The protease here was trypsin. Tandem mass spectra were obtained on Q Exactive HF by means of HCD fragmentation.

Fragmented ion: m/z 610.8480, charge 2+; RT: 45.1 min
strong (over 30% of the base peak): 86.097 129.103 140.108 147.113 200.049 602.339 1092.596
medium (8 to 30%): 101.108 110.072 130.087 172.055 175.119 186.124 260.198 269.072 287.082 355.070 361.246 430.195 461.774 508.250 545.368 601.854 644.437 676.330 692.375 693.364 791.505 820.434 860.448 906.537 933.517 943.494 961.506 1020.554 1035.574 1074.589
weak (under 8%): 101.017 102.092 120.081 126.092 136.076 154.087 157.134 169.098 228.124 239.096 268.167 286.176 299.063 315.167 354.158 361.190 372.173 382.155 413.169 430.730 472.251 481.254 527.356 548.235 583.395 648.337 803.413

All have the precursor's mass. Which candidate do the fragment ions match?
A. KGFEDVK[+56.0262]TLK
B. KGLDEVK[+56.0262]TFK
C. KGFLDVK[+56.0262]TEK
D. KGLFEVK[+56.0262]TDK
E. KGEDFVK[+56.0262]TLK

Chosen: E (KGEDFVK[+56.0262]TLK). Number of matched b and y ions: 14 for A, 5 for B, 5 for C, 5 for D and 18 for E.

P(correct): 90%
Peak annotations: 129.103: y1-H2O, 1092.596: y9, 147.113: y1, 602.339: parent-NH3^2, 86.097: L/I immonium, 545.368: y4, 791.505: y6, 130.087: y1-NH3, 361.246: y3, 676.330: b6, 260.198: y2, 961.506: b8, 906.537: y7, 1035.574: y8, 1074.589: b9, 430.195: b4, 644.437: y5, 860.448: b7, 186.124: b2, 101.108: a1, 943.494: b8-H2O, 481.254: b8^2, 169.098: b2-NH3, 315.167: b3, 268.167: int K[+56.0262]T-H2O, 120.081: F immonium, 430.730: b7^2, 472.251: b8-H2O^2, 286.176: int K[+56.0262]T, 413.169: b4-NH3, 648.337: a6, 527.356: y4-H2O